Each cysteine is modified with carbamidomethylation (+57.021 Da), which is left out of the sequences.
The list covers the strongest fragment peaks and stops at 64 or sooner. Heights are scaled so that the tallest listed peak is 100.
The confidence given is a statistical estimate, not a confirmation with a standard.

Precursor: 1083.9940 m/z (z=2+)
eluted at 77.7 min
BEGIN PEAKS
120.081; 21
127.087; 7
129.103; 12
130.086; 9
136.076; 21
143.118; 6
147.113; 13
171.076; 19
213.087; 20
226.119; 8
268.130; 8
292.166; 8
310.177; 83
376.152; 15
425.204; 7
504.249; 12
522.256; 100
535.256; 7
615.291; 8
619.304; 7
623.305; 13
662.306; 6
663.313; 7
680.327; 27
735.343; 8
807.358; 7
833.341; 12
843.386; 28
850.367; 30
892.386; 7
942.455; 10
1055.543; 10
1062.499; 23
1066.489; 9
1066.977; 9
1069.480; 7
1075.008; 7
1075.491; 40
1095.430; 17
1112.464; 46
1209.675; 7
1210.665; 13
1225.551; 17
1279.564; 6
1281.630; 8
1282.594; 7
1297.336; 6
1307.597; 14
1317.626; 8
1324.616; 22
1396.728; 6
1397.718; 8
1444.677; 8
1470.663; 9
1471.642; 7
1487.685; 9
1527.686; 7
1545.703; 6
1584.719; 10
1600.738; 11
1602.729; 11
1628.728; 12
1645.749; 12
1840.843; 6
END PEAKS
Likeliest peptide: [Carbamyl]-GREYSVDFDIVYGTPDYK, 0.75
Precursor neutral mass: 2165.973 Da
Labelled peaks: immonium F = 120.081, y1-H2O = 129.103, y1-NH3 = 130.086, immonium Y = 136.076, y1 = 147.113, PD internal = 213.087, y2-H2O = 292.166, y2 = 310.177, PDY internal = 376.152, y3 = 425.204, y4-H2O = 504.249, y4 = 522.256, y5 = 623.305, y6 = 680.327, b6 = 735.343, b7-NH3 = 833.341, y7 = 843.386, b7 = 850.367, y8 = 942.455, y9 = 1055.543, p-H2O++ = 1075.008, p-NH3++ = 1075.491, b9-NH3 = 1095.430, b9 = 1112.464, b10 = 1225.551, b11-NH3 = 1307.597, y11 = 1317.626, b11 = 1324.616, b12-NH3 = 1470.663, b12 = 1487.685, b13-NH3 = 1527.686, b14-NH3 = 1628.728, b14 = 1645.749

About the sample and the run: The protease used was trypsin. Recorded on LTQ Orbitrap Velos.